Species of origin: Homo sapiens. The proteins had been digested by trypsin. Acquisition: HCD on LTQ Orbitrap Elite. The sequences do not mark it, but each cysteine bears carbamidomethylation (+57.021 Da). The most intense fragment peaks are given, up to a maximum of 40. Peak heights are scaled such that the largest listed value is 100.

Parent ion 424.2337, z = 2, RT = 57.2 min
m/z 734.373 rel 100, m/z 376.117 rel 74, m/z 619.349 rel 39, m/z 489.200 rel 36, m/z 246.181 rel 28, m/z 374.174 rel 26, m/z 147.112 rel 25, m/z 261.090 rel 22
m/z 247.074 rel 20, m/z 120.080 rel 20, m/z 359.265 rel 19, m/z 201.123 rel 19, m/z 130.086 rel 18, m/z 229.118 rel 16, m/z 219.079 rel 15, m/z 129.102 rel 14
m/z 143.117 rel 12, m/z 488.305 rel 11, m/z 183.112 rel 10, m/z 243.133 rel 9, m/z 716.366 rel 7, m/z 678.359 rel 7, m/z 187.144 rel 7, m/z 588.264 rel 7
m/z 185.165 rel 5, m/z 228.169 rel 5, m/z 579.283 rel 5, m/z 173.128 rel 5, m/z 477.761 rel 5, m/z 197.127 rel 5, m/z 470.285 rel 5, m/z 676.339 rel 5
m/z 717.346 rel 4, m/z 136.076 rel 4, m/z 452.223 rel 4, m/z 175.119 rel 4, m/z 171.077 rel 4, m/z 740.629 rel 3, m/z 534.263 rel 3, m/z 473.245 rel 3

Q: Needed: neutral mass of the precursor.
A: (m/z − 1.00728) × 2 = 846.453 Da.

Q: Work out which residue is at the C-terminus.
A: K, that is, lysine.

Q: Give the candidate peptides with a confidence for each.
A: IDMELVK
ID confidence: high, 99%

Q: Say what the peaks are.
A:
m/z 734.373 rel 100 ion y6, m/z 376.117 rel 74 ion int DME, m/z 619.349 rel 39 ion y5, m/z 489.200 rel 36 ion b4, m/z 246.181 rel 28 ion y2, m/z 374.174 rel 26 ion int MEL, m/z 147.112 rel 25 ion y1, m/z 261.090 rel 22 ion int ME
m/z 247.074 rel 20 ion int DM, m/z 120.080 rel 20 ion ?, m/z 359.265 rel 19 ion y3, m/z 201.123 rel 19 ion a2, m/z 130.086 rel 18 ion y1-NH3, m/z 229.118 rel 16 ion b2, m/z 219.079 rel 15 ion int DM-CO, m/z 129.102 rel 14 ion y1-H2O
m/z 143.117 rel 12 ion ?, m/z 488.305 rel 11 ion y4, m/z 183.112 rel 10 ion ?, m/z 243.133 rel 9 ion int EL, m/z 716.366 rel 7 ion y6-H2O, m/z 678.359 rel 7 ion ?, m/z 187.144 rel 7 ion ?, m/z 588.264 rel 7 ion ?
m/z 185.165 rel 5 ion ?, m/z 228.169 rel 5 ion y2-H2O, m/z 579.283 rel 5 ion ?, m/z 173.128 rel 5 ion ?, m/z 477.761 rel 5 ion ?, m/z 197.127 rel 5 ion ?, m/z 470.285 rel 5 ion ?, m/z 676.339 rel 5 ion ?
m/z 717.346 rel 4 ion y6-NH3, m/z 136.076 rel 4 ion ?, m/z 452.223 rel 4 ion ?, m/z 175.119 rel 4 ion ?, m/z 171.077 rel 4 ion ?, m/z 740.629 rel 3 ion ?, m/z 534.263 rel 3 ion ?, m/z 473.245 rel 3 ion int MELV